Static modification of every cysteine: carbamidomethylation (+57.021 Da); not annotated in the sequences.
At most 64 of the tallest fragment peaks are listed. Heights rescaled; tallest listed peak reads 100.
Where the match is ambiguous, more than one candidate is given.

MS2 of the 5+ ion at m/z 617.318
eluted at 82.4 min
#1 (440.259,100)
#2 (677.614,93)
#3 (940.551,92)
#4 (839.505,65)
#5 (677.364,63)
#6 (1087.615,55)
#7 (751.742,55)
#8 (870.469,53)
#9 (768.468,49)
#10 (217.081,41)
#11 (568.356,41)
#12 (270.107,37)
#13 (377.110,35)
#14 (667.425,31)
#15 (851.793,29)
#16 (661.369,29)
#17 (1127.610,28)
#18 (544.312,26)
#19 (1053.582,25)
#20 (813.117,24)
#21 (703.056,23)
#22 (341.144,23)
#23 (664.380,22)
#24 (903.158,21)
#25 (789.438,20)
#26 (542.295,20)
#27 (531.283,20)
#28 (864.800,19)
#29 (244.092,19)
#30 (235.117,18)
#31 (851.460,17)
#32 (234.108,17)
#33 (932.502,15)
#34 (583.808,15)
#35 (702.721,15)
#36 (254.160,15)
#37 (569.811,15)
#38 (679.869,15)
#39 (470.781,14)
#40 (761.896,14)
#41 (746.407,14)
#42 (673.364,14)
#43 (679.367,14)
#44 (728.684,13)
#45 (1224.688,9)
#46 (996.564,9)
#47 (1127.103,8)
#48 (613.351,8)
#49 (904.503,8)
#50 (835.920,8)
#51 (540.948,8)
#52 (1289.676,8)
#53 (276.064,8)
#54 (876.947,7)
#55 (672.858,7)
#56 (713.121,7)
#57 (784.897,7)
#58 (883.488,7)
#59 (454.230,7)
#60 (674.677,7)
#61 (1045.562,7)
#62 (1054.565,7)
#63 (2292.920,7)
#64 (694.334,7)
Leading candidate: TDCPGDALFDLLRTWPHFTATVKPRPA
Confidence in the match: near certain, 99%
Modifications: only the fixed ones
Share of listed intensity explained: 66%
Species: Homo sapiens
Precursor neutral mass: 3081.554 Da
Fragment ions:
#1 (440.259,100) = y4
#2 (677.614,93) = unassigned
#3 (940.551,92) = y9
#4 (839.505,65) = y8
#5 (677.364,63) = unassigned
#6 (1087.615,55) = y10
#7 (751.742,55) = y19(3+)
#8 (870.469,53) = y23(3+)
#9 (768.468,49) = y7
#10 (217.081,41) = b2
#11 (568.356,41) = y5
#12 (270.107,37) = internal PGD
#13 (377.110,35) = b3
#14 (667.425,31) = y6
#15 (851.793,29) = y22(3+) M+1
#16 (661.369,29) = y12(2+)
#17 (1127.610,28) = unassigned
#18 (544.312,26) = y10(2+)
#19 (1053.582,25) = y18(2+)
#20 (813.117,24) = y21(3+)
#21 (703.056,23) = y18(3+) M+1
#22 (341.144,23) = internal PGDA
#23 (664.380,22) = y17(3+)
#24 (903.158,21) = unassigned
#25 (789.438,20) = y20(3+)
#26 (542.295,20) = unassigned
#27 (531.283,20) = unassigned
#28 (864.800,19) = unassigned
#29 (244.092,19) = internal GDA
#30 (235.117,18) = internal PH
#31 (851.460,17) = y22(3+)
#32 (234.108,17) = unassigned
#33 (932.502,15) = unassigned
#34 (583.808,15) = unassigned
#35 (702.721,15) = y18(3+)
#36 (254.160,15) = internal PR
#37 (569.811,15) = unassigned
#38 (679.869,15) = unassigned
#39 (470.781,14) = y9(2+)
#40 (761.896,14) = unassigned
#41 (746.407,14) = unassigned
#42 (673.364,14) = unassigned
#43 (679.367,14) = unassigned
#44 (728.684,13) = unassigned
#45 (1224.688,9) = y11
#46 (996.564,9) = unassigned
#47 (1127.103,8) = y19(2+)
#48 (613.351,8) = unassigned
#49 (904.503,8) = unassigned
#50 (835.920,8) = unassigned
#51 (540.948,8) = unassigned
#52 (1289.676,8) = unassigned
#53 (276.064,8) = internal DC
#54 (876.947,7) = unassigned
#55 (672.858,7) = unassigned
#56 (713.121,7) = unassigned
#57 (784.897,7) = unassigned
#58 (883.488,7) = unassigned
#59 (454.230,7) = internal PGDAL
#60 (674.677,7) = unassigned
#61 (1045.562,7) = unassigned
#62 (1054.565,7) = unassigned
#63 (2292.920,7) = unassigned
#64 (694.334,7) = unassigned

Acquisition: The sample analysed here came from Homo sapiens. Sample conditions: material: urine; method: MStern blot, Q Exactive, 75 min gradient, DDA. The fragmentation method was HCD.